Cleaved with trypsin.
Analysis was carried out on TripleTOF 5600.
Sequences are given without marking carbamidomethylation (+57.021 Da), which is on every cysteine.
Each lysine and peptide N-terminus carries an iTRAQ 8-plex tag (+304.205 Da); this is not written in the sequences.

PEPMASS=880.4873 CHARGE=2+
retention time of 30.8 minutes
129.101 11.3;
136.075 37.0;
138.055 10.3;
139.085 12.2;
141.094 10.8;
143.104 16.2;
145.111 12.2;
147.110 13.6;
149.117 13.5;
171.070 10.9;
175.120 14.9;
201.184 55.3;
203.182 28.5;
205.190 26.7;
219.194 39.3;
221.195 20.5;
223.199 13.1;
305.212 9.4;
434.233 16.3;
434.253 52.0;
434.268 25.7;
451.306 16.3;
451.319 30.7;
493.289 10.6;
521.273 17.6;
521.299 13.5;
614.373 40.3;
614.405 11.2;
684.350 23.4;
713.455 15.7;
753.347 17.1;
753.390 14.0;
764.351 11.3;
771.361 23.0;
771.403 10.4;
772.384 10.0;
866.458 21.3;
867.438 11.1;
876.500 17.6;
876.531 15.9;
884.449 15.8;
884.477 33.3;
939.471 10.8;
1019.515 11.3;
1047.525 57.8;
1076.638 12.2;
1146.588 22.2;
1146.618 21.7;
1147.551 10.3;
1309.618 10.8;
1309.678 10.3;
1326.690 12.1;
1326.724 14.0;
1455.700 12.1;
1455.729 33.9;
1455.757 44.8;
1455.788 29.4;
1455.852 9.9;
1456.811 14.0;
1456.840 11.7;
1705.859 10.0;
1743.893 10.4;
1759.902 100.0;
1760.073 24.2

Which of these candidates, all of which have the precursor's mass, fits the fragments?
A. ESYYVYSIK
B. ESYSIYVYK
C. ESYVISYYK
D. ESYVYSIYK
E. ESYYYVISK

The answer is ESYSIYVYK, option B. A count of matched b and y ions gives 6 for A, 12 for B, 8 for C, 8 for D and 6 for E.

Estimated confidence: very strong
What each peak is:
y1	451.32
y2	614.37
y3	713.46
y4	876.50
y6	1076.64
y8	1326.72
b1	434.25
b3	684.35
b5	884.48
b6	1047.53
b7	1146.59
b8	1309.68
b5-H2O	866.46
a2	493.29
imm Y	136.08
intact tag	305.21